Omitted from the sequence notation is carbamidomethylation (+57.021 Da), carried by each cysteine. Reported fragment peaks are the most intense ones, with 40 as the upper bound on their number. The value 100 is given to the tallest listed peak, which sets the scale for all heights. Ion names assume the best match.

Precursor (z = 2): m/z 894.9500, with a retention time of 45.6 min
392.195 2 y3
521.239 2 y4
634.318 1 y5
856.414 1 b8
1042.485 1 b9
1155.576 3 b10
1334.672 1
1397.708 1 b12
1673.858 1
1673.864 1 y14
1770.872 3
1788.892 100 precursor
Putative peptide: DILDAGRDWIIENMK - strong
Theoretical neutral mass: 1787.8876 Da
Matched intensity: 96%
Backbone bonds with an ion: 6 of 14
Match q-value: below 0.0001
Protein match: NADH-quinone oxidoreductase subunit F (nuoF, A0A0H3C9B9)
Residues: 37-51
Residues the ladder does not order: I2-D8, N13-K15

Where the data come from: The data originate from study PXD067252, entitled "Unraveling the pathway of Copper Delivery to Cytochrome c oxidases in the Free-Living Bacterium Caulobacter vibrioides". The sample originates from Caulobacter vibrioides NA1000. Sample details: strain: NA1000; material: whole cells. Proteolysis: trypsin. Instrument: timsTOF Pro.